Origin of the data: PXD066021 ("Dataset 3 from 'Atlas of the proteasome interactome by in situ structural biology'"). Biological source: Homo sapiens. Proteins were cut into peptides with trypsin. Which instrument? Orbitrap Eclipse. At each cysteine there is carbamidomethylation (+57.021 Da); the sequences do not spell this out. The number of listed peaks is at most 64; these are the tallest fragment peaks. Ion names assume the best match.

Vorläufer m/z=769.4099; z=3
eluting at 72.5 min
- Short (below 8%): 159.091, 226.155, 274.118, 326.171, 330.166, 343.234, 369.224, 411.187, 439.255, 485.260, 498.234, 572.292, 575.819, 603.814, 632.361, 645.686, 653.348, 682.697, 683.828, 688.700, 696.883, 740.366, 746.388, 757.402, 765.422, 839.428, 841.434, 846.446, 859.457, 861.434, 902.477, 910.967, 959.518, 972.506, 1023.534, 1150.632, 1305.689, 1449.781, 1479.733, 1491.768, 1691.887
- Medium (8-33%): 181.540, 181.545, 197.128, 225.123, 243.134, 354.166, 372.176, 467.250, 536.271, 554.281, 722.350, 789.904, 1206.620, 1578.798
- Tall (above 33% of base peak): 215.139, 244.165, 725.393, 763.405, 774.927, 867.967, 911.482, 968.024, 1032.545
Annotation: y_2 +PK at 244.165, y_3 +V at 343.234, y_10 at 1150.632, y_10++ at 575.819, y_11++ +L at 632.361, y_12++ +E at 696.883, y_13 +G at 1449.781, y_13++ at 725.393, y_14++ +V at 774.927, y_15++ +W at 867.967, y_16++ +S at 911.482, y_17++ +L at 968.024, y_17+++ at 645.686, y_18++ +E at 1032.545, y_18+++ at 688.700, b_2 +EL at 243.134, b_3 +E at 372.176, b_4 +L at 485.260, b_5 +S at 572.292, b_15++ at 861.434, y_2-H2O at 226.155, y_15-NH3++ at 859.457, y_16-H2O++ at 902.477, y_17-NH3++ at 959.518, b_2-H2O at 225.123, b_3-H2O at 354.166, b_4-H2O at 467.250, b_5-H2O at 554.281, b_6-H2O at 740.366, b_7-H2O at 839.428, a_2 at 215.139, p-H2O+++ at 763.405, internal VP at 197.128, internal SW at 274.118, internal ELS at 330.166, internal EIVP at 439.255, immonium W at 159.091
Proposed sequence: ELELSWVGELTNGRHEIVPK, very strong
Modified residues: none
Molecular formula: C103H164N28O32
Bond coverage: 12 of 19
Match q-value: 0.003
Source protein: Proteasome subunit alpha type-3 (PSMA3, P25788)
Position in protein: 211-230
Taxon: Homo sapiens
Precursor neutral mass: 2305.208 Da
Cleavage: one end was not made by the enzyme
Order taken from the database: E1-L2, T11-H15, E16-I17, P19-K20